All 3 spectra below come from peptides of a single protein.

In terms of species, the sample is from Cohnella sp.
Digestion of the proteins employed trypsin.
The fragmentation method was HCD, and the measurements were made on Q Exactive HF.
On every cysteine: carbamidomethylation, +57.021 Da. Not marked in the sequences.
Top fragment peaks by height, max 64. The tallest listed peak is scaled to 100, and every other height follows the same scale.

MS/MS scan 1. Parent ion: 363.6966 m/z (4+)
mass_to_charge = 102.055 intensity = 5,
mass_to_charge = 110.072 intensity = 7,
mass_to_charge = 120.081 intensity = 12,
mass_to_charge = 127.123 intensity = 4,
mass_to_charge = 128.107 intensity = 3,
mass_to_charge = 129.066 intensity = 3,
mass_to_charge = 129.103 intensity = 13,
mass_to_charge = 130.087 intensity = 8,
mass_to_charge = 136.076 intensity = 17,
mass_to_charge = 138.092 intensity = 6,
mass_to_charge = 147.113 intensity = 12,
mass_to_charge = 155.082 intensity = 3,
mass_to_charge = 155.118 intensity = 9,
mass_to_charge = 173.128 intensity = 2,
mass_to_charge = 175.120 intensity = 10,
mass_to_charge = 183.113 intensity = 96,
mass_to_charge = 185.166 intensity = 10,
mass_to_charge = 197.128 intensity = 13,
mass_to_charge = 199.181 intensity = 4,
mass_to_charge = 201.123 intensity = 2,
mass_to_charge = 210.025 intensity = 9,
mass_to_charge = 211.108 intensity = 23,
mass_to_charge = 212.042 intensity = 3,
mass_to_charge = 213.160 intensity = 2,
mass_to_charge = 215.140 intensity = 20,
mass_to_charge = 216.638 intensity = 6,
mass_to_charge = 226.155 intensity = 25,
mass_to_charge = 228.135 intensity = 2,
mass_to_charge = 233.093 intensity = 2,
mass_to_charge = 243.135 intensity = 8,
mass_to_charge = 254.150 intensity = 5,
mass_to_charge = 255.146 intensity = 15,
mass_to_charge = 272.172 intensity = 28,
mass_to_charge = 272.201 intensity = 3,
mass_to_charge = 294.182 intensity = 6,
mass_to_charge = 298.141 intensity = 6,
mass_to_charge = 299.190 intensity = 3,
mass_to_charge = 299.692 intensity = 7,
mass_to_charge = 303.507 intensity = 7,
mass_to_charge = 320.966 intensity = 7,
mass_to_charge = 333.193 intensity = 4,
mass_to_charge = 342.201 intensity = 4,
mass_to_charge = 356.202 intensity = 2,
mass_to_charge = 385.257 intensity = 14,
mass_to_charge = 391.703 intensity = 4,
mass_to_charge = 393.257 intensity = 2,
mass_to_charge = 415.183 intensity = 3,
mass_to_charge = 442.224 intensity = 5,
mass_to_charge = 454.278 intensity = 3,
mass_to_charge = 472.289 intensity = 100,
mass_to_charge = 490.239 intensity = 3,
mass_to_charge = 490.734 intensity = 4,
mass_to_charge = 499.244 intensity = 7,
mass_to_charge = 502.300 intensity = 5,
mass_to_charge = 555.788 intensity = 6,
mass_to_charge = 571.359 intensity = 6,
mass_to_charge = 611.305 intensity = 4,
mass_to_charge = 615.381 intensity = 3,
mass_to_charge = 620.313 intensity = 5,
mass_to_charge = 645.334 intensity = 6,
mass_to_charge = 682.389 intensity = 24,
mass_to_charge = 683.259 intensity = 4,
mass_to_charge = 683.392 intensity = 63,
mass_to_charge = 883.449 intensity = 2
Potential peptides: {"VLEINTHHDVFK": "99%"}
Peak assignments:
  102.055 immonium E
  110.072 immonium H
  120.081 immonium F
  129.103 y1-H2O
  130.087 y1-NH3
  147.113 y1
  185.166 a2
  197.128 y3 2+
  213.160 b2
  294.182 y2
  342.201 b3
  391.703 y6 2+
  393.257 y3
  442.224 y7 2+
  490.239 y8-H2O 2+
  490.734 y8-NH3 2+
  499.244 y8 2+
  555.788 y9 2+
  611.305 y10-H2O 2+
  620.313 y10 2+
  645.334 y5
  883.449 y7

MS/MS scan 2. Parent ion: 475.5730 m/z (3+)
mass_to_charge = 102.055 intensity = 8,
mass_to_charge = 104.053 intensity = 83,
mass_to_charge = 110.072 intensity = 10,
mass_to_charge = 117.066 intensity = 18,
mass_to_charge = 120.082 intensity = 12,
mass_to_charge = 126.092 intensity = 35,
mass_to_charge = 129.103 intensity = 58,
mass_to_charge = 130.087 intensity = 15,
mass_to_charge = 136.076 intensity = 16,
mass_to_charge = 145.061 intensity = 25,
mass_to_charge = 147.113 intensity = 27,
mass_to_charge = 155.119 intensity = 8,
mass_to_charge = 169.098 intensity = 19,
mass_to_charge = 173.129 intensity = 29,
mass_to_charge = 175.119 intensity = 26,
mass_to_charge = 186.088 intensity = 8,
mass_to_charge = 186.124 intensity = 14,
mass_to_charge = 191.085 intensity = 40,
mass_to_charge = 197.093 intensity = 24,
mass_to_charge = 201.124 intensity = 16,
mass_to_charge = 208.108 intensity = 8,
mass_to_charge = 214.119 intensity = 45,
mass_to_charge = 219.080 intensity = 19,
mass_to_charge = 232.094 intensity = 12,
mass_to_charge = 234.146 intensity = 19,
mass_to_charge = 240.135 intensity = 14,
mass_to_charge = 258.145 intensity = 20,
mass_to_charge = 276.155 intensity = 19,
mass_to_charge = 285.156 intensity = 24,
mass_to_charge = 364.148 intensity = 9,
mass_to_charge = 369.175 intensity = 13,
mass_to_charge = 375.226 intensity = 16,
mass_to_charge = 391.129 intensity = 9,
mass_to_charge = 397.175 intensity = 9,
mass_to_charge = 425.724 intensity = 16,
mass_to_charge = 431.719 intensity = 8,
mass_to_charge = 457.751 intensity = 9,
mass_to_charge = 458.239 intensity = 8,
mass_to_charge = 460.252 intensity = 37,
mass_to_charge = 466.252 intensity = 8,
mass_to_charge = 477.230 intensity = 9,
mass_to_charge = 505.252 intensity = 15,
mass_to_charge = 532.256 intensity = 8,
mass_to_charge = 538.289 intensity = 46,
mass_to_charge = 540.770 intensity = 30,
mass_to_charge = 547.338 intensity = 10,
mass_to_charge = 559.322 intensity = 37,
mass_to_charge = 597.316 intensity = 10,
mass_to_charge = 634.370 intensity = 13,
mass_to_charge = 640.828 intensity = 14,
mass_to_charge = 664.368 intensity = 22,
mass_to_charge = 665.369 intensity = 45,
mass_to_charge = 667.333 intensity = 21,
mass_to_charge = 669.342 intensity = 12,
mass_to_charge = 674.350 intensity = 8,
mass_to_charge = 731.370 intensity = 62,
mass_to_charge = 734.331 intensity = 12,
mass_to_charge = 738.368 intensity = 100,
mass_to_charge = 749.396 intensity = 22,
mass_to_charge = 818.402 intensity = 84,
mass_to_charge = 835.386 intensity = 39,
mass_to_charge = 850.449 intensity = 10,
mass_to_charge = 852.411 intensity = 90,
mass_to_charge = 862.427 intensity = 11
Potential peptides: {"SGSLAFKQENESK": "99%"}
Peak assignments:
  102.055 immonium E
  117.066 a2
  120.082 immonium F
  129.103 y1-H2O
  130.087 y1-NH3
  145.061 b2
  147.113 y1
  232.094 b3
  234.146 y2
  431.719 y7 2+
  477.230 y4
  505.252 y8 2+
  532.256 y9-NH3 2+
  540.770 y9 2+
  597.316 y10 2+
  640.828 y11 2+
  669.342 y12 2+
  674.350 b7-NH3
  734.331 y6
  862.427 y7

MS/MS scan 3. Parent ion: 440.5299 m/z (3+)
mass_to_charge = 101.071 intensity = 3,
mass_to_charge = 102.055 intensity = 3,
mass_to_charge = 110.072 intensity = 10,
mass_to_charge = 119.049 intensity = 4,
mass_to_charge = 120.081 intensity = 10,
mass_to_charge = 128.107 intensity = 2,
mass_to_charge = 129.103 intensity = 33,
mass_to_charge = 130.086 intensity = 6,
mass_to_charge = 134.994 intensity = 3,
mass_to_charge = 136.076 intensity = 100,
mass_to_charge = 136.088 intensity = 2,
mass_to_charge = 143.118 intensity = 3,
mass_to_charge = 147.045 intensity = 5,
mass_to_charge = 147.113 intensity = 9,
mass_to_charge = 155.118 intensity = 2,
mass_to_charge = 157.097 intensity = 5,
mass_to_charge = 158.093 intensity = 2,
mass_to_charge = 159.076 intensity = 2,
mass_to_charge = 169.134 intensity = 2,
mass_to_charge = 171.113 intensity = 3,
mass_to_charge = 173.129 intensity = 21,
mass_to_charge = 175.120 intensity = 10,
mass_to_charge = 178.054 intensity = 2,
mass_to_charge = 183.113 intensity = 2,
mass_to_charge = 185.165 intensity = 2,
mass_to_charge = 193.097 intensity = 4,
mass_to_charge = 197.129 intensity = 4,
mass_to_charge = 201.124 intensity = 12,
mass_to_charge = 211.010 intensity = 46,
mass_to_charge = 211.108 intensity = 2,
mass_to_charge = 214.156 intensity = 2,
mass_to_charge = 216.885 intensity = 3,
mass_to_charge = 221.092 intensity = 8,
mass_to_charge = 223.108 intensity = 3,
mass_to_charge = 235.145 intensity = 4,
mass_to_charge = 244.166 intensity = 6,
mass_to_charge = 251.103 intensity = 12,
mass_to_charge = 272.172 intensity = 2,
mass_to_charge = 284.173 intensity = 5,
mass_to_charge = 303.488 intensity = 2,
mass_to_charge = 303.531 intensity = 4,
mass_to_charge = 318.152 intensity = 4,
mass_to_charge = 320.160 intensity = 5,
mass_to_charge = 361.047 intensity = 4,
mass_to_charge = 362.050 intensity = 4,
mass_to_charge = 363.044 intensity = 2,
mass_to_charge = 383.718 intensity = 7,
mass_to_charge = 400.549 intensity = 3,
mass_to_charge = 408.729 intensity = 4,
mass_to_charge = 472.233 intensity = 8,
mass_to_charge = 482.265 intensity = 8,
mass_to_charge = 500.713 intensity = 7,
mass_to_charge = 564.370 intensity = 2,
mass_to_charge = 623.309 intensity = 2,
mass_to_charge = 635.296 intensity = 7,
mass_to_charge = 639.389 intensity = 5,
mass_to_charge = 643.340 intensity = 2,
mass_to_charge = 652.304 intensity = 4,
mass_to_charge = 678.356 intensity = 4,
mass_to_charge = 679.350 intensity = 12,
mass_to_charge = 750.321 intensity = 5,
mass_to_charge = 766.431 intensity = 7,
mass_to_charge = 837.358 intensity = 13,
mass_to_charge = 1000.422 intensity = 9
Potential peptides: {"YGVYSDYGMHK": "99%"}
Peak assignments:
  110.072 immonium H
  129.103 y1-H2O
  130.086 y1-NH3
  136.076 immonium Y
  147.113 y1
  157.097 internal GV
  193.097 a2
  221.092 b2
  223.108 internal YS-CO
  251.103 internal YS
  284.173 y2
  318.152 y5 2+
  320.160 b3
  472.233 y4
  500.713 y8 2+
  635.296 y5
  750.321 y6
  837.358 y7
  1000.422 y8

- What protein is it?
  Chaperone protein HtpG (htpG, A0ABT6TJ15, Cohnella hashimotonis).

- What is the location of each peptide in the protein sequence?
  SGSLAFKQENESK (97-109), YGVYSDYGMHK (389-399), VLEINTHHDVFK (568-579).

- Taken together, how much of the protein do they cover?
  covered=36; length=626 residues; coverage=6%